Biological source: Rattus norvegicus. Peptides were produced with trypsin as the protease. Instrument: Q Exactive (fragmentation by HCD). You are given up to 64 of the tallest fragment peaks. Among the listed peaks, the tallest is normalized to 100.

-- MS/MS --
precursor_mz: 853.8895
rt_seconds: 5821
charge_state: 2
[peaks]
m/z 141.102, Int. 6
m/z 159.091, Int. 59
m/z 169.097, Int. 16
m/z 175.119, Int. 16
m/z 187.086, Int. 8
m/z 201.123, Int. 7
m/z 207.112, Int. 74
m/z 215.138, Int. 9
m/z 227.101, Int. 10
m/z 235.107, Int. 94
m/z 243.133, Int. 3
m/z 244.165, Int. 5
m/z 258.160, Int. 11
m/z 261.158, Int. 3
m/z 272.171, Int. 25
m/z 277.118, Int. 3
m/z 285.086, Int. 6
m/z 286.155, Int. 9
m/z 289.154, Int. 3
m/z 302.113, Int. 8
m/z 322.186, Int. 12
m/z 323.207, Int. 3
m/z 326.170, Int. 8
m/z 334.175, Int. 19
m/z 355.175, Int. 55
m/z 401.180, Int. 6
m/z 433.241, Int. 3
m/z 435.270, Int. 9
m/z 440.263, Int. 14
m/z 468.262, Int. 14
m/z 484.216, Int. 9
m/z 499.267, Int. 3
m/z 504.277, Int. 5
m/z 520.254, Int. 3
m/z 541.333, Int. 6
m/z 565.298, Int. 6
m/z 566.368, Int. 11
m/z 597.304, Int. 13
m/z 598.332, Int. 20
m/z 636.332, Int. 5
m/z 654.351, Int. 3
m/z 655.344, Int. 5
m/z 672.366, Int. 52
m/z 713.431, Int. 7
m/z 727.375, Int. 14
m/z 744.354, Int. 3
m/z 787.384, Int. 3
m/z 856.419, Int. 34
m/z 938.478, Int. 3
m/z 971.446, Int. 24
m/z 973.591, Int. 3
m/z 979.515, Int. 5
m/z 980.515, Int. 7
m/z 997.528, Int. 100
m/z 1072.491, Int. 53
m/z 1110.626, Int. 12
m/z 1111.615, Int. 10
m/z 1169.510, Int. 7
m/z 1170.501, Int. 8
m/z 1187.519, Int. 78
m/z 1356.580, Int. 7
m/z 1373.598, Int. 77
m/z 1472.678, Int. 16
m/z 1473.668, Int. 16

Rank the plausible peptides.
1. AYVWDTDEEYLFR - high

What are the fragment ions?
b2 = 235.11, y9 = 1187.52, y10 = 1373.60, a2 = 207.11, imm. W = 159.09, y8 = 1072.49, y6 = 856.42, y7 = 971.45, y4 = 598.33, b3 = 334.18, y11 = 1472.68, y1 = 175.12, y5 = 727.38, y2 = 322.19, int. VW-CO = 258.16, int. VW = 286.16, y3 = 435.27, int. WD = 302.11, y9-NH3 = 1170.50, y9-H2O = 1169.51, y10-NH3 = 1356.58, int. VWD = 401.18, int. LF = 261.16, b4 = 520.25
Further peaks fit a co-eluting peptide: EIPAWIPLDPAAANTK (2+), giving b2 = 243.13, y4 = 433.24, y5 = 504.28, b5 = 597.30, y7 = 672.37, y10 = 997.53